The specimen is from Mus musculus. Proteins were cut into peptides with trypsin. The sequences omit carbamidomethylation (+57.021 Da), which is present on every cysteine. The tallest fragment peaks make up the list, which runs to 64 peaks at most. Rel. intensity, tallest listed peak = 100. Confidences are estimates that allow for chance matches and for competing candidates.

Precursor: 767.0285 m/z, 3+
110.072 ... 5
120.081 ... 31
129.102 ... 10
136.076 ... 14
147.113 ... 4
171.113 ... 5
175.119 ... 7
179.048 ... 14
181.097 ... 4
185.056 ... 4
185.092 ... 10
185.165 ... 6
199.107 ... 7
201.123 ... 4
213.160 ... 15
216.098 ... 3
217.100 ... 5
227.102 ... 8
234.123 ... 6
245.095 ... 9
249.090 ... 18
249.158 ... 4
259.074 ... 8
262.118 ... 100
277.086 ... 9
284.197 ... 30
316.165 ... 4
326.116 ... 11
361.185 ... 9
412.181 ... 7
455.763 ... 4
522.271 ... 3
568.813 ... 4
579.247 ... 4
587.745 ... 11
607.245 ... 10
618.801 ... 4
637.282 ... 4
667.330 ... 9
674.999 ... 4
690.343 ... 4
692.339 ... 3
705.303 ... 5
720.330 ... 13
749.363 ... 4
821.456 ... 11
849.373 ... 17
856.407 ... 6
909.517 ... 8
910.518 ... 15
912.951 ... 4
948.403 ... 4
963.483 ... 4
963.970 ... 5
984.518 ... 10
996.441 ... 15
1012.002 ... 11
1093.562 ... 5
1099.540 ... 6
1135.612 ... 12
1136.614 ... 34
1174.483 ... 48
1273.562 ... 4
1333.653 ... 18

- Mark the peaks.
  110.07 immonium H, 136.08 immonium Y, 175.12 y1, 249.09 a2, 259.07 b2-H2O, 277.09 b2, 618.80 y10(2+), 667.33 y11(2+), 675.00 y17(3+), 690.34 PTLSQY internal, 821.46 y7, 856.41 y14(2+), 912.95 y15(2+), 963.48 y16(2+), 984.52 y8, 1012.00 y17(2+), 1099.54 y9, 1333.65 y11

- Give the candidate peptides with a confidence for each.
  M(ox)EPTLSQYPHDYPYSLVSR
ID confidence: 0.99
Other contenders: none close